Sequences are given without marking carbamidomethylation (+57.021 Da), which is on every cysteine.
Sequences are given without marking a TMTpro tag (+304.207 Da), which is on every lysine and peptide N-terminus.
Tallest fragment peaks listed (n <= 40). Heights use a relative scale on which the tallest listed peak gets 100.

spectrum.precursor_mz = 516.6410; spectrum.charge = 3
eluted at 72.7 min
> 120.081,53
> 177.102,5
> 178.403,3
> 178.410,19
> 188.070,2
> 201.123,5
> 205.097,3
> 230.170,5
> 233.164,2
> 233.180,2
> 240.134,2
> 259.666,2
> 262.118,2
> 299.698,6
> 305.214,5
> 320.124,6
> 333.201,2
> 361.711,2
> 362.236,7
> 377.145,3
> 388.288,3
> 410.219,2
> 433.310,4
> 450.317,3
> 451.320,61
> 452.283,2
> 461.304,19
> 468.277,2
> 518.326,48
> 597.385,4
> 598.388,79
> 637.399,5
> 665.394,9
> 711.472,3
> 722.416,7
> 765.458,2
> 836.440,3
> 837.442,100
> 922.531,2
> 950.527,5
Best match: GVGFGDIFK (near certain)
Mods: only the fixed ones
Theoretical neutral mass: 1546.9005 Da
Share of listed intensity explained: 87%
Backbone bonds with an ion: 8 of 8
Species: Homo sapiens
Ion assignments: [(837.442, "b6+"), (598.388, "y2+"), (451.320, "y1+"), (120.081, "immonium F"), (518.326, "b3+"), (461.304, "b2+"), (665.394, "b4+"), (362.236, "b1+"), (722.416, "b5+"), (299.698, "y2++"), (320.124, "int(FGD)"), (305.214, "cleaved tag"), (177.102, "int(GF-CO)"), (950.527, "b7+"), (637.399, "a4+"), (433.310, "a2+"), (205.097, "int(GF)"), (711.472, "y3+"), (377.145, "int(GFGD)"), (922.531, "a7+"), (262.118, "int(GFG)")]

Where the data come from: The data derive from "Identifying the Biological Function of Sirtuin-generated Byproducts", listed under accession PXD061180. The sample comes from Homo sapiens. Sample conditions: strain: HCT116; material: cell lysate; extract: soluble fraction after 48-58 °C heat gradient; multiplexed treatments: water control, O-acetyl-ADP-ribose, ADP-ribose, nicotinamide, NAD, AMP (1 mM each). Enzyme: trypsin. The instrument was Orbitrap Fusion Lumos, and the fragmentation method was HCD.